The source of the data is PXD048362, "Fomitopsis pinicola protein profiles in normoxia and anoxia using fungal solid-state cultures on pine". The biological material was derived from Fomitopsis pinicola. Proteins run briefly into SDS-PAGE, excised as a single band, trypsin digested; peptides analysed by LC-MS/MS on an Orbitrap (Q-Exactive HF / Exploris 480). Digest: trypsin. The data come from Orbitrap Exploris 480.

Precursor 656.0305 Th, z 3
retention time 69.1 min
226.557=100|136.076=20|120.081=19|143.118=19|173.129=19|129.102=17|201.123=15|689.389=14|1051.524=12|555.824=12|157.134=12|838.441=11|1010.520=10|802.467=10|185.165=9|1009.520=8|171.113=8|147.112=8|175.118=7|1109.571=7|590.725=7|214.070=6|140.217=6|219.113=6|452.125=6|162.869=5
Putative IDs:
- FANLHPGGTGVLLTEAIAGK (0.90)
Modified residues: none; Calculated monoisotopic mass: 1965.0684 Da; Mass error: +0.7 ppm; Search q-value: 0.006; Protein match: Cytochrome b5 heme-binding domain-containing protein (FOMPIDRAFT_1028852, S8FPH1); Protein positions: 36-55; Neutral mass: 1965.070 Da
Fragment assignments:
120.081 F immonium
129.102 y1-18
147.112 y1
219.113 b2
689.389 y7
802.467 y8
1051.524 b11